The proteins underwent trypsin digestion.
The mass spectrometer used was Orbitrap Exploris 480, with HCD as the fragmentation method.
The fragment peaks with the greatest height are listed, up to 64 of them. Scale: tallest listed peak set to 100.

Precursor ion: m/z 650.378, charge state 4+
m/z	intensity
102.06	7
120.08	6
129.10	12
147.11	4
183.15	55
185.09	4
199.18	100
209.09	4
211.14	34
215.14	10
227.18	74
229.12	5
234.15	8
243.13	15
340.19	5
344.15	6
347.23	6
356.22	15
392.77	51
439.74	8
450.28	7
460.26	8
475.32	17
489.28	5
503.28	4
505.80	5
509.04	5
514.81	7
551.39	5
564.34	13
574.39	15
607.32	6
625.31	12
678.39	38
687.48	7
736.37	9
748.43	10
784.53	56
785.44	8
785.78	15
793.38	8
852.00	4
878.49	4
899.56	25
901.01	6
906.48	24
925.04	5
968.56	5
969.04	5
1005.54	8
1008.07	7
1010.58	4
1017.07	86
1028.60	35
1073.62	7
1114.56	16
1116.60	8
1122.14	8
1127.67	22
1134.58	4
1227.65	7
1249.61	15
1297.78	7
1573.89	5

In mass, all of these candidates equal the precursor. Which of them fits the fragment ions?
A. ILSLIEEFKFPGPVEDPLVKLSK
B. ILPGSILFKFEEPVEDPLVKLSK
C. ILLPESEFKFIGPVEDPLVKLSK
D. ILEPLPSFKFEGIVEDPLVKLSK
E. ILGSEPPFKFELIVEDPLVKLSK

Selected: D, ILEPLPSFKFEGIVEDPLVKLSK. Matched b and y fragment ions: 17 for A, 15 for B, 17 for C, 23 for D and 16 for E.

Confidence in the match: near certain
Peak annotations:
147.11: y(1)
234.15: y(2)
347.23: y(3)
475.32: y(4)
574.39: y(5)
687.48: y(6)
784.53: y(7)
392.77: y(7)(2+)
899.56: y(8)
450.28: y(8)(2+)
1028.60: y(9)
514.81: y(9)(2+)
1127.67: y(10)
564.34: y(10)(2+)
1297.78: y(12)
1573.89: y(14)
1017.07: y(18)(2+)
678.39: y(18)(3+)
1073.62: y(19)(2+)
1122.14: y(20)(2+)
748.43: y(20)(3+)
227.18: b(2)
356.22: b(3)
129.10: y(1)-H2O
1010.58: y(9)-H2O
505.80: y(9)-H2O(2+)
1008.07: y(18)-H2O(2+)
199.18: a(2)
183.15: internal-PL-CO
185.09: internal-PS
211.14: internal-PL
215.14: internal-LE-CO
229.12: internal-VE
243.13: internal-LE
340.19: internal-LEP
344.15: internal-VED
460.26: internal-PSFK
551.39: internal-PLVKL
607.32: internal-PSFKF
736.37: internal-PSFKFE
102.06: Imm-E
120.08: Imm-F